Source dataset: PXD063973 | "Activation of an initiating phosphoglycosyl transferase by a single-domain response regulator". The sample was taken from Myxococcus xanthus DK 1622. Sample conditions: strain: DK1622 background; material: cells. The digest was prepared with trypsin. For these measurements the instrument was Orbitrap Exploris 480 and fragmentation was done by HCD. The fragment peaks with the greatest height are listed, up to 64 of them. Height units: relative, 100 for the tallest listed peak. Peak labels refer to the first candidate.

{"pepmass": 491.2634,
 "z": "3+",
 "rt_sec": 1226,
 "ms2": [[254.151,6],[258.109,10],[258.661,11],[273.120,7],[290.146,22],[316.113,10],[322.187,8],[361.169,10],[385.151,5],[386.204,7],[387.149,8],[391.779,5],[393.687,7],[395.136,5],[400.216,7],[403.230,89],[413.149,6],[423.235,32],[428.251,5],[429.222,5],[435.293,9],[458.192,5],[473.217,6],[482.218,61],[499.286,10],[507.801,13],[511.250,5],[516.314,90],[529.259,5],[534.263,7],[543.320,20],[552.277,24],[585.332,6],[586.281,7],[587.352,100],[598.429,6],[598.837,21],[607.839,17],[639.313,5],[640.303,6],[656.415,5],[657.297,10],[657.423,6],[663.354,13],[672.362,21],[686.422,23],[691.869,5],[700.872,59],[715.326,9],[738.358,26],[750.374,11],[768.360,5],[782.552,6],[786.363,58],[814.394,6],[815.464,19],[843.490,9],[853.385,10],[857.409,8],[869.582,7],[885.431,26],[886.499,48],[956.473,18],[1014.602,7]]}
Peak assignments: y2 (290.146) | y3 (403.230) | y4 (516.314) | y4^2 (258.661) | y5 (587.352) | y6 (686.422) | y7 (815.464) | y8 (886.499) | y9 (1014.602) | y9^2 (507.801) | y10^2 (543.320) | y11^2 (607.839) | y12^2 (672.362) | y13^2 (700.872) | b3 (258.109) | b4 (387.149) | b5 (458.192) | b6 (586.281) | b8 (786.363) | b8^2 (393.687) | b9 (885.431) | b10 (956.473) | y2-NH3 (273.120) | y3-NH3 (386.204) | y4-NH3 (499.286) | y11-H2O^2 (598.837) | y12-H2O^2 (663.354) | y13-H2O^2 (691.869) | b7-H2O (639.313) | b8-H2O (768.360) | int(GEE) (316.113) | int(EAKA) (400.216) | int(KAEV) (428.251)
Best candidate: AGEEAKAEVALLDR (0.99)
Mods: none | Error: +0.4 ppm | Cleavages seen: 12 of 13 | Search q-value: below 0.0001 | Protein: Ribosome-binding ATPase YchF (ychF, Q1DF97) | Residues: 157-170 | Taxon: Myxococcus xanthus | Order taken from the database: D13-R14